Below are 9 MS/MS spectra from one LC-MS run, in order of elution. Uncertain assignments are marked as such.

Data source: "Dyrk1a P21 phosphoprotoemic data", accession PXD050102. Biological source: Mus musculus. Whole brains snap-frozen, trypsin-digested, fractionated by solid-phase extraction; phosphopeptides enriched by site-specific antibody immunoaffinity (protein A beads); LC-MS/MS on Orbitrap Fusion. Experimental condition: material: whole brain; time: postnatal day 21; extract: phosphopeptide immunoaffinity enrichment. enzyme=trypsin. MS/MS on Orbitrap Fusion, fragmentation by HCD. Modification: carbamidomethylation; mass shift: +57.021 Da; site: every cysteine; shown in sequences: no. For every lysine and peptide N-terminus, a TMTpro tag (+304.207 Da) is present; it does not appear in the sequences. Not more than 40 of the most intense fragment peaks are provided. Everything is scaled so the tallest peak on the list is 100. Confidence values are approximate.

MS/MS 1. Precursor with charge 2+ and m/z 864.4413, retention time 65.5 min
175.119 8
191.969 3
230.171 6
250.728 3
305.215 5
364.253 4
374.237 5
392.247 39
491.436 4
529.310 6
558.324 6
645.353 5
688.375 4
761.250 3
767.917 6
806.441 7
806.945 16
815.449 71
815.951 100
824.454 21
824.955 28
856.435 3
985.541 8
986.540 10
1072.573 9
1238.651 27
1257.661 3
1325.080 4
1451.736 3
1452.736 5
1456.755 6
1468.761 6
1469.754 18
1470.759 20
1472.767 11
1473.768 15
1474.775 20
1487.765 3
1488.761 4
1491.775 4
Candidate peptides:
  SPS[Phospho]SPSLGSLQQR | 0.85
  another sequence or form | 0.15
Assigned peaks:
mz,ion
175.119,y1
305.215,intact tag
364.253,a1
392.247,b1
558.324,b3-98
645.353,b4-98
688.375,y6
815.449,prec-98^2+
815.951,prec-98^2+ 13C
985.541,y9
986.540,y9 13C
1072.573,y10
1238.651,y12-98

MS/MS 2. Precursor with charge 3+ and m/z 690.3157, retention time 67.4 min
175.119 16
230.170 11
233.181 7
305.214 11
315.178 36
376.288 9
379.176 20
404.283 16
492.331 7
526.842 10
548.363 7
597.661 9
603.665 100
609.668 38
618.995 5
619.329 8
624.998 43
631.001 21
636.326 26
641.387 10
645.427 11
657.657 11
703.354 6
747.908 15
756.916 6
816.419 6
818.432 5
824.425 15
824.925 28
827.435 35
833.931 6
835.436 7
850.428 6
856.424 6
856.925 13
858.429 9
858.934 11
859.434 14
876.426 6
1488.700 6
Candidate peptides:
  VFKS[Phospho]ES[Phospho]EDGM[Oxidation]R | 0.90
Assigned peaks:
mz,ion
175.119,y1
305.214,intact tag
315.178,y3-64
376.288,a1
379.176,y3
404.283,b1
492.331,b3^2+
526.842,b4-98^2+
657.657,prec-98^3+

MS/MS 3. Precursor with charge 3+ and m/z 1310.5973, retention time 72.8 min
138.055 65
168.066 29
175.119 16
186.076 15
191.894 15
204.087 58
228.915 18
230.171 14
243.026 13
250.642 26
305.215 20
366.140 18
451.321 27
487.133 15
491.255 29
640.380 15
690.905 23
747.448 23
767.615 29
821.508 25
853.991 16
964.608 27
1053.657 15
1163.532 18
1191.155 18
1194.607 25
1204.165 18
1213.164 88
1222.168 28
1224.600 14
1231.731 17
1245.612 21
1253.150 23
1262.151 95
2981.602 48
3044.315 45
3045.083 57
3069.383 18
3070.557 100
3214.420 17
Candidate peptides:
  NTTKPETIPDM[Oxidation]EDS[Phospho]PPVSDSEEQQES[Phospho]VR | 0.15
  NTTKPETIPDM[Oxidation]EDS[Phospho]PPVSDS[Phospho]EEQQESVR | 0.15
  NTTKPETIPDM[Oxidation]EDSPPVSDS[Phospho]EEQQES[Phospho]VR | 0.10
  NTTKPETIPDM[Oxidation]EDS[Phospho]PPVS[Phospho]DSEEQQESVR | 0.05
  another sequence or form | 0.55
Assigned peaks for the first candidate:
mz,ion
175.119,y1
305.215,intact tag
640.380,b6^2+
690.905,b7^2+
747.448,b8^2+
1053.657,b4

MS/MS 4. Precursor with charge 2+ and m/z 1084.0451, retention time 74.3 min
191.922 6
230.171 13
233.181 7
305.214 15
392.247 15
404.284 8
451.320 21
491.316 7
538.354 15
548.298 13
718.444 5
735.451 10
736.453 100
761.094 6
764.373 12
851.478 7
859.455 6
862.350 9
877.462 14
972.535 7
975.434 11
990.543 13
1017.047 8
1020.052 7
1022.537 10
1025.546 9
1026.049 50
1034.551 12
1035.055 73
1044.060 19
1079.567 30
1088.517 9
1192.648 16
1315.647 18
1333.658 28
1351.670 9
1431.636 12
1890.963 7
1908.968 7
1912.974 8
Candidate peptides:
  SSS[Phospho]SEILGGNDPTSK | 0.55
  SSSS[Phospho]EILGGNDPTSK | 0.20
  SS[Phospho]SSEILGGNDPTSK | 0.20
Assigned peaks for the first candidate:
mz,ion
305.214,intact tag
392.247,b1
451.320,y1
538.354,y2
548.298,b3-98
718.444,y4-18
736.453,y4
764.373,b5-98
851.478,y5
862.350,b5
877.462,b6-98
975.434,b6
990.543,b7-98
1022.537,y7
1035.055,prec-98^2+
1079.567,y8
1088.517,b7
1192.648,y9
1333.658,b11-98
1431.636,b11

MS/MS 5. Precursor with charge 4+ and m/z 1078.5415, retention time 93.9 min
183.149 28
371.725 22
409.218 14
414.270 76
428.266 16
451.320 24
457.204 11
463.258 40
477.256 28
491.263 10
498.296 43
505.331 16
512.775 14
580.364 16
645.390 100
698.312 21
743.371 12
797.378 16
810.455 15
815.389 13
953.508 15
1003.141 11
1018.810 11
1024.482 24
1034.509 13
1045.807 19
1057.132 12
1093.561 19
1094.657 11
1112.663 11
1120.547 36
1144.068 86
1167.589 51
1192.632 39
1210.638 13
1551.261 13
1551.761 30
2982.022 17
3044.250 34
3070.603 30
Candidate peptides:
  TVGT[Phospho]PIASVPGSTNTGTVPGSEKDSDPMETEEK | 0.90
Assigned peaks:
mz,ion
451.320,y1
457.204,int. PGSTN
505.331,b2
580.364,y2
645.390,b4-98
743.371,b4
810.455,y4
953.508,b6
1034.509,y24^3+
1093.561,b8-18
1112.663,b9-98
1144.068,y15^2+
1167.589,y7
1192.632,b9-18
1210.638,b9
1551.261,y24^2+
1551.761,y24^2+ 13C

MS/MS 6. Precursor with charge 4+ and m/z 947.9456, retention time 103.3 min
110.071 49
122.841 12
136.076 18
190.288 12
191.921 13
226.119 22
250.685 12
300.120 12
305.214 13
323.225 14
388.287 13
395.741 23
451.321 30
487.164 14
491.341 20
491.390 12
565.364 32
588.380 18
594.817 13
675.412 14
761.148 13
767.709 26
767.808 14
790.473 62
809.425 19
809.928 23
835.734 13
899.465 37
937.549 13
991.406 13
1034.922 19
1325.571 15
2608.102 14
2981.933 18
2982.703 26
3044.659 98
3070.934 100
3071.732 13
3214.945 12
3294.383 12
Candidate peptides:
  GELEHS[Phospho]QQEEDGEEAM[Oxidation]VGTPQGLFPQGGK | 0.55
  GELEHSQQEEDGEEAM[Oxidation]VGT[Phospho]PQGLFPQGGK | 0.05
  another sequence or form | 0.40
Assigned peaks for the first candidate:
mz,ion
110.071,H immonium
305.214,intact tag
395.741,y5^2+
451.321,y1
565.364,y3
675.412,y4-18
790.473,y5
937.549,y6
991.406,b14^2+

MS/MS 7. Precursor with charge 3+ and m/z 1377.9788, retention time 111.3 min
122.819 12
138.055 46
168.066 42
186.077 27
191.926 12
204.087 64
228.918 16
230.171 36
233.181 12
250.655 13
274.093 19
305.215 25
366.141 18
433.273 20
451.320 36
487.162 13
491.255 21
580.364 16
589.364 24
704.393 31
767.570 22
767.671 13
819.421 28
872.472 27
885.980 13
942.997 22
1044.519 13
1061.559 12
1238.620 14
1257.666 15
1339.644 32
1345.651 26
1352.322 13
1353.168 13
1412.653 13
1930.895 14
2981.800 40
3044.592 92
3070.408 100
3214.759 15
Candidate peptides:
  QGVDDIEKFEDEGAGFEES[Phospho]SETGDYEEK | 0.35
  QGVDDIEKFEDEGAGFEESS[Phospho]ETGDYEEK | 0.35
  QGVDDIEKFEDEGAGFEESSET[Phospho]GDYEEK | 0.20
Assigned peaks for the first candidate:
mz,ion
305.215,intact tag
433.273,b1
451.320,y1
580.364,y2
589.364,b3
704.393,b4
819.421,b5
872.472,y4
942.997,b11^2+
1044.519,y6
3070.408,b22-18

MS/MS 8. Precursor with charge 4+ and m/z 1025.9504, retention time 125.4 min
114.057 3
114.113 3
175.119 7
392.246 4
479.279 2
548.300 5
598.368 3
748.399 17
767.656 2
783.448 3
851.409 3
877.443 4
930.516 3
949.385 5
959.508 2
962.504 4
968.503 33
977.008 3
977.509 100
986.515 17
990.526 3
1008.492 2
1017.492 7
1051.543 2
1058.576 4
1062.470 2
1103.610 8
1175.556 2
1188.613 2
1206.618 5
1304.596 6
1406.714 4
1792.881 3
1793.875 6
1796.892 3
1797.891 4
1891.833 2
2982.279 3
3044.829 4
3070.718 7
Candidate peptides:
  GVNFAEEPMRS[Phospho]DS[Phospho]ENGEEEEAAEAGAFNAPVINR | 0.60
  another sequence or form | 0.40
Assigned peaks:
mz,ion
175.119,y1
598.368,y5
783.448,y7
930.516,y8
1051.543,b7
1058.576,y10

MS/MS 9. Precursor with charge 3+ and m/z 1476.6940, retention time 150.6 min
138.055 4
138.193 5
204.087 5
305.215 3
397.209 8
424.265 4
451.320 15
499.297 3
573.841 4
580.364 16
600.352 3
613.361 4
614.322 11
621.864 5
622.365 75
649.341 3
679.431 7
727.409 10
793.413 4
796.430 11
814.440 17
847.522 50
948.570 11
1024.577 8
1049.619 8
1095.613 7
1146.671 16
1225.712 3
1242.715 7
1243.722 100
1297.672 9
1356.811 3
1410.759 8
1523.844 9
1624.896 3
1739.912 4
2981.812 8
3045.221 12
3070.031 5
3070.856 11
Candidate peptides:
  GHDLSPLASDILTNTS[Phospho]GS[Phospho]M[Oxidation]DEGDDYLPPTTPAVEK | 0.35
  GHDLSPLASDILTNT[Phospho]SGS[Phospho]M[Oxidation]DEGDDYLPPTTPAVEK | 0.20
  GHDLSPLASDILTNT[Phospho]S[Phospho]GSM[Oxidation]DEGDDYLPPTTPAVEK | 0.20
  GHDLSPLASDILTNTS[Phospho]GSM[Oxidation]DEGDDY[Phospho]LPPTTPAVEK | 0.05
  another sequence or form | 0.20
Assigned peaks for the first candidate:
mz,ion
305.215,intact tag
397.209,int. PPTT
424.265,y5^2+
451.320,y1
499.297,b2
573.841,y8^2+
580.364,y2
613.361,y9-18^2+
614.322,b3
622.365,y9^2+
649.341,b10^2+
679.431,y3
727.409,b4
796.430,b5-18
814.440,b5
847.522,y5
948.570,y6
1024.577,b7
1049.619,y7
1095.613,b8
1146.671,y8
1225.712,y9-18
1243.722,y9
1297.672,b10
1356.811,y10
1410.759,b11
1523.844,b12
1624.896,b13